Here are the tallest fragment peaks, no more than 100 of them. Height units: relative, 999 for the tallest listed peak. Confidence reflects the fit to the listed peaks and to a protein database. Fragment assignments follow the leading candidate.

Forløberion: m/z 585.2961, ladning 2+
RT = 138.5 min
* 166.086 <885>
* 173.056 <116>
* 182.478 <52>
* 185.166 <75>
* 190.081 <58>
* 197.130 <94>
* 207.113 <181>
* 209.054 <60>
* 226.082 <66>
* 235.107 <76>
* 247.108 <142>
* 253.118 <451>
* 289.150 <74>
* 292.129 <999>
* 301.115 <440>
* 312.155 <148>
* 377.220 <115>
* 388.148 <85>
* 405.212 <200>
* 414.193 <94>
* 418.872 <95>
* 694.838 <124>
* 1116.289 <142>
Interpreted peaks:
166.086  y1
253.118  y2
292.129  b3
405.212  b4
235.107  y2-H2O
377.220  a4
173.056  internal GD
301.115  internal GDQ
Candidates, best first: {"SGFLVGDQISF": 0.80, "another sequence or form": 0.20}
Observed mass: 1168.578 Da

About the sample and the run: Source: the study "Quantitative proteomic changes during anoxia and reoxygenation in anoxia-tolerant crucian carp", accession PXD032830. Sample details: organism: Carassius carassius. Enzyme: trypsin. Spectra from Q Exactive.